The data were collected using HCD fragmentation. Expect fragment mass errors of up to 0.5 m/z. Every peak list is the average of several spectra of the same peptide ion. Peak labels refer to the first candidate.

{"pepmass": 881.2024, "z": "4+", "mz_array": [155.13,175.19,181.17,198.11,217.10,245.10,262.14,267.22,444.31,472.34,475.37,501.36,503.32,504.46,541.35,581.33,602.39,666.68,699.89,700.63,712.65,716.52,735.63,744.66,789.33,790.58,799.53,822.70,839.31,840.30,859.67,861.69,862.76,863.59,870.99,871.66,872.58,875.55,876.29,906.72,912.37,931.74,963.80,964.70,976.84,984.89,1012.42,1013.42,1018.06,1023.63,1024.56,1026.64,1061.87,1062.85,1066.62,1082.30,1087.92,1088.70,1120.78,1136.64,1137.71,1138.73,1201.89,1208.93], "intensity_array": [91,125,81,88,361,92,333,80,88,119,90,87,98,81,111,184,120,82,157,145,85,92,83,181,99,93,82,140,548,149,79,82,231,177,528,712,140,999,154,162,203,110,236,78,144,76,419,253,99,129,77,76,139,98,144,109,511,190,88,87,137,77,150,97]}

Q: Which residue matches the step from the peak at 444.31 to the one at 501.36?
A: The difference is 57.05, which corresponds to glycine (G), residue mass 57.02.

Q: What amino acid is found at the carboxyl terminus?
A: Arginine, symbol R.

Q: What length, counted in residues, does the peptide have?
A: 33 residues long.

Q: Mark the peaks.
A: 175.19 (y1), 444.31 (y4), 501.36 (y5), 602.39 (y6), 716.52 (y7), 744.66 (y14^2), 822.70 (y16^2), 870.99 (y17^2), 581.33 (y17^3), 906.72 (y18^2), 963.80 (y19^2), 1201.89 (y23^2), 839.31 (y24^3), 984.89 (y28^3), 262.14 (b2), 472.34 (b4), 1120.78 (b10), 699.89 (b12^2), 245.10 (b2-NH3), 1087.92 (y31^3 or y10)

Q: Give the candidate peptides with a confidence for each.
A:
- M(ox)NPLVSVLHLYDVVNAPGVTADISHM(ox)NTGAVVR (99%)

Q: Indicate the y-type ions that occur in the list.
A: y1, y4, y5, y6, y7, y14, y16, y17, y18, y19, y23, y24 and y28.

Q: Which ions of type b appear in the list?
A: b2, b4, b10 and b12.

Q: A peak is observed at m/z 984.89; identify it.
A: mz=984.89; ion=y28^3; description=the last 28 residues (SVLHLYDVVNAPGVTADISHMNTGAVVR), charge 3+